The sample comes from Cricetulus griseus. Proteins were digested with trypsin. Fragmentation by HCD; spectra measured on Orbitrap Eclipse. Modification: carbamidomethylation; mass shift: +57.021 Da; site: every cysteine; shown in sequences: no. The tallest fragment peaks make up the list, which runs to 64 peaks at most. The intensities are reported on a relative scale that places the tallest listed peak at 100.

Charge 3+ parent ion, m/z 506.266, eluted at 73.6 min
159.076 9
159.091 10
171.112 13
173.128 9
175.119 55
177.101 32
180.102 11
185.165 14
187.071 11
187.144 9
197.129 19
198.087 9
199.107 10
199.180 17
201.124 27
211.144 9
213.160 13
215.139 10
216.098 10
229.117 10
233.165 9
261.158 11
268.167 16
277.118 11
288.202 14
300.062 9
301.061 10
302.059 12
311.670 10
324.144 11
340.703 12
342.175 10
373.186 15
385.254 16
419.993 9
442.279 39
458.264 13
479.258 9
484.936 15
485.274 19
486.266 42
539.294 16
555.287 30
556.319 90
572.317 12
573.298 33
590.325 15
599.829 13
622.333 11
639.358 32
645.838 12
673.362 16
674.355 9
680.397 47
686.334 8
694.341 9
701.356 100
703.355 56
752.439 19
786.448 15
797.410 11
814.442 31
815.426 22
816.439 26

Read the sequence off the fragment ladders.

The precursor appears at m/z 506.266 with charge 3+; its neutral mass is 1515.776 Da.

y series | from C-terminus | start H2O + H+ (19.018):
y1 175.119: +156.101 = R
y2 288.202: +113.083 = L/I
y3 385.254: +97.052 = P
y4 442.279: +57.025 = G
y5 556.319: +114.040 = N
y6 703.355: +147.036 = M(+15.99)
y7 816.439: +113.084 = L/I
The gap from the last y ion to the whole peptide (MH+) is 700.34, which corresponds to a gap, not read here

b ladder from the N-terminus, baseline proton = 1.007:
b 373.186: +372.179 = a gap, not read here
b 486.266: +113.080 = L/I
b 573.298: +87.032 = S
b 701.356: +128.058 = Q
b 814.442: +113.086 = L/I

Together the steps give <372.179>LSQLM[Oxidation]NGPLR, with each open stretch written as its mass. Mass does not tell L from I, so L stands for either.

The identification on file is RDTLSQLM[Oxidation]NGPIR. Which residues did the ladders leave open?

The gap of 372.179 is RDT, calculated 372.176.
Peptide mass: 1515.783 Da (calculated).

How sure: very high
Fragment assignments: 173.13 (LS-CO internal), 175.12 (y1), 187.14 (TL-CO internal), 197.13 (TL-H2O internal), 198.09 (SQ-H2O internal), 201.12 (LS internal), 211.14 (PI internal), 215.14 (TL internal), 216.10 (SQ internal), 268.17 (GPI internal), 288.20 (y2), 342.18 (b6-H2O++), 373.19 (b3), 385.25 (y3), 442.28 (y4), 484.94 (p-CH4SO+++), 485.27 (p-CH4SO+++ isotope), 486.27 (b4), 539.29 (y5-NH3), 555.29 (b5-H2O), 556.32 (y5), 573.30 (b5), 639.36 (y6-CH4SO), 673.36 (a6), 686.33 (y6-NH3), 701.36 (b6), 703.36 (y6), 752.44 (y7-CH4SO), 786.45 (a7), 797.41 (b7-NH3), 814.44 (b7), 816.44 (y7)